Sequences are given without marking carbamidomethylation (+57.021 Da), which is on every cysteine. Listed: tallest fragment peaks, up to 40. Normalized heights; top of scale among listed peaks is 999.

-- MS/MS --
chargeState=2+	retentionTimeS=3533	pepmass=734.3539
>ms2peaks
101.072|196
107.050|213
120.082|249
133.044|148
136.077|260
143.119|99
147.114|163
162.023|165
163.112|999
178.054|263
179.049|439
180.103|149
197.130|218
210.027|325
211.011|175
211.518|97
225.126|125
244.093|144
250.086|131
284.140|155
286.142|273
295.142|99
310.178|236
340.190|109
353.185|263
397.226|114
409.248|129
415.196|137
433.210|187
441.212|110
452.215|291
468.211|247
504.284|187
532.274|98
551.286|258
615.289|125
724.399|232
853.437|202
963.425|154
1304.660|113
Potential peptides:
- [Gln->pyro-Glu]-QLQDFETDVVYK (confident, 99%)
Modified residues: cyclisation to pyroglutamate on the N-terminus; Precursor mass error: +0.2 ppm; Explained intensity: 32%; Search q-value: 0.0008; Order not shown by the fragments: Q1-L2, T7-V9
Explained peaks:
| m/z | ion |
|---|---|
| 101.072 | immonium Q |
| 120.082 | immonium F |
| 136.077 | immonium Y |
| 147.114 | y1+ |
| 197.130 | a2+ |
| 225.126 | b2+ |
| 310.178 | y2+ |
| 353.185 | b3+ |
| 409.248 | y3+ |
| 468.211 | b4+ |
| 615.289 | b5+ |
| 724.399 | y6+ |
| 853.437 | y7+ |

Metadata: The peptides result from digestion with trypsin. Instrument and fragmentation method: Q Exactive, HCD.